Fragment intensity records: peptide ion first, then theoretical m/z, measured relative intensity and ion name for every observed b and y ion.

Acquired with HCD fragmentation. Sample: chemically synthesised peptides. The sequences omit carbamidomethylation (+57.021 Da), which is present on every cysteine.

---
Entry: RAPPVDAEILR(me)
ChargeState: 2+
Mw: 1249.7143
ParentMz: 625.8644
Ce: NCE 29
mz_array: [189.135, 228.146, 302.219, 415.303, 418.717, 475.259, 512.295, 521.319, 615.382, 636.346, 707.383, 730.409, 836.426, 926.531, 949.510, 1023.583, 1062.594, 1094.620]
intensity_array: [579, 340, 20, 240, 60, 80, 420, 30, 999, 889, 20, 30, 460, 90, 240, 549, 450, 310]
assignment: ["y1+", "b2+", "y2+", "y3+", "b8++", "b9++", "y9++", "b5+", "y5+", "b6+", "b7+", "y6+", "b8+", "y8+", "b9+", "y9+", "b10+", "y10+"]

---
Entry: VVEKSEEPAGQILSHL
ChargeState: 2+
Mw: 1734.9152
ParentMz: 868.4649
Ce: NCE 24
mz_array: [132.102, 199.144, 269.161, 328.187, 356.193, 456.282, 469.277, 543.314, 582.361, 672.356, 704.875, 767.441, 769.396, 801.399, 802.918, 818.931, 935.531, 1064.573, 1193.616, 1267.653, 1280.648, 1380.737, 1408.743, 1467.769]
intensity_array: [90, 220, 290, 130, 360, 130, 170, 100, 100, 250, 450, 120, 599, 709, 749, 200, 999, 340, 270, 120, 559, 120, 100, 100]
assignment: ["y1+", "b2+", "y2+", "b3+", "y3+", "b4+", "y4+", "b5+", "y5+", "b6+", "y13++", "y7+", "y14++", "b7+", "b15++", "y15++", "y9+", "y10+", "y11+", "b12+", "y12+", "b13+", "y13+", "b14+"]

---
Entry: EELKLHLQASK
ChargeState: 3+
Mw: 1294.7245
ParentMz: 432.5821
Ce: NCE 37
mz_array: [147.113, 234.145, 259.092, 305.182, 342.195, 398.737, 433.241, 462.785, 519.327, 546.325, 613.356, 683.383, 750.414, 796.468, 924.562]
intensity_array: [846, 881, 259, 858, 611, 223, 564, 294, 71, 999, 24, 740, 82, 470, 82]
assignment: ["y1+", "y2+", "b2+", "y3+", "y6++", "y7++", "y4+", "y8++", "y9++", "y5+", "b5+", "y6+", "b6+", "y7+", "y8+"]